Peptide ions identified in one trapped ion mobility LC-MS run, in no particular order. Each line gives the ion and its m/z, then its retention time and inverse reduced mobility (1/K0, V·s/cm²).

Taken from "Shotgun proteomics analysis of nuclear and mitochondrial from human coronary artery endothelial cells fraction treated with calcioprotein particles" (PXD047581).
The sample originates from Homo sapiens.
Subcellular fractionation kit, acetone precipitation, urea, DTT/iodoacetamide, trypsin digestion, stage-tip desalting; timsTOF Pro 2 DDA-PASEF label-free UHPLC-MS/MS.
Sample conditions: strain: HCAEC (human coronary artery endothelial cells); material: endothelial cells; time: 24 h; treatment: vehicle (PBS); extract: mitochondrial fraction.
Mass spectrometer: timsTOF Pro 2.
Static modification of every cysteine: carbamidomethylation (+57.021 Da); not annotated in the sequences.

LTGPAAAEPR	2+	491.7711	11.3	0.851
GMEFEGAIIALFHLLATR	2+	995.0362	54.5	1.285
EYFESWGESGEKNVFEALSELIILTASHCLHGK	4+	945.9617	53.8	1.076
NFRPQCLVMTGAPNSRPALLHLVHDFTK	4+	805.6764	41.3	1.025
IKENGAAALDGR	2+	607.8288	9.4	0.909
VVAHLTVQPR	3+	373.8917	12.9	0.707
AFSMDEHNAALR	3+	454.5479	17.1	0.798
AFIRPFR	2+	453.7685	18.1	0.855
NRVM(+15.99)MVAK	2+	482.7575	7.9	0.841
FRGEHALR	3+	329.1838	7.6	0.703
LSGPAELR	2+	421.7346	14.3	0.767
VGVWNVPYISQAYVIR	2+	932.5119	48.3	1.142
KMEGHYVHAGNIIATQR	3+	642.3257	12.4	0.870
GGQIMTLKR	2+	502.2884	11.2	0.847
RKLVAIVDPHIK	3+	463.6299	16.0	0.815
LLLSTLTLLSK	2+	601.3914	47.1	0.924
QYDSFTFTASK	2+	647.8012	24.9	0.925
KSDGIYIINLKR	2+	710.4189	22.5	1.019
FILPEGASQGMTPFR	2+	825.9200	42.0	1.049
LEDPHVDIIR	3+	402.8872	22.7	0.773
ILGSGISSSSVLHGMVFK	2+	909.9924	39.2	1.220
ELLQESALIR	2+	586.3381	30.9	0.906
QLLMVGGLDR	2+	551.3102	32.5	0.851
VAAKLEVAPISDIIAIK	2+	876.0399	43.9	1.145
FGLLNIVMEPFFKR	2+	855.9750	52.2	1.124
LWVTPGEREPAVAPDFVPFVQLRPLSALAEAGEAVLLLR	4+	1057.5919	54.5	1.080
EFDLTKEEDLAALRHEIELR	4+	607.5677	40.4	0.872
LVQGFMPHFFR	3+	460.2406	38.5	0.784
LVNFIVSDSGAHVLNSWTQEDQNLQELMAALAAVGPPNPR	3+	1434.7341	53.6	1.263
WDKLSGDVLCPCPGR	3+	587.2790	27.2	0.810
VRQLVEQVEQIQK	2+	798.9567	20.5	1.049
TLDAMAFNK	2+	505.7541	22.3	0.837
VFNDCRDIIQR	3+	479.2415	17.5	0.760
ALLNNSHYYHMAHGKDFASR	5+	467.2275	15.6	0.792
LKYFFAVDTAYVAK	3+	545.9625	37.5	0.827
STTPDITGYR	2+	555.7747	16.8	0.839
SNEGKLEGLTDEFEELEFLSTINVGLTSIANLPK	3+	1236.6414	54.3	1.186
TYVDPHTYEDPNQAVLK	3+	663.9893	24.8	0.879
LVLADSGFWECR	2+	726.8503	39.6	1.001
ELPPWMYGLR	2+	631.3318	43.4	0.934
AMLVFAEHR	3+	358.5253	20.2	0.713
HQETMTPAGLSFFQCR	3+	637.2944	35.1	0.929
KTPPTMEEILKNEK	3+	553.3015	19.9	0.855
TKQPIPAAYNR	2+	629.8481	10.4	0.932
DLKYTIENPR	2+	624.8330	17.9	0.931
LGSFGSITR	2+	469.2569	20.4	0.804
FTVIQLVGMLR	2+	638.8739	51.9	0.924
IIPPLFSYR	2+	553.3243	40.4	0.885
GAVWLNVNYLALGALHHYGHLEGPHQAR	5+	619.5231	43.6	0.913
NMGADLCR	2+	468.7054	11.6	0.799
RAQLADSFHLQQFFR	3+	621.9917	37.1	0.914
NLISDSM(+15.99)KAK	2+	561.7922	16.2	0.868
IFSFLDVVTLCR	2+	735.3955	51.7	1.000
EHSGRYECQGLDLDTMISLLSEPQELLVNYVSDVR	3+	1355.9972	54.3	1.188
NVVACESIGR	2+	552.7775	13.8	0.849
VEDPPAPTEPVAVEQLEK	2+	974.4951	32.0	1.125
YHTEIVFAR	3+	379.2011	18.3	0.732
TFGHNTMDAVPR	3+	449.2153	14.8	0.796
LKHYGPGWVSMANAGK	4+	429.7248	18.2	0.780
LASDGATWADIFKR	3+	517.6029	36.6	0.817
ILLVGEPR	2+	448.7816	24.6	0.790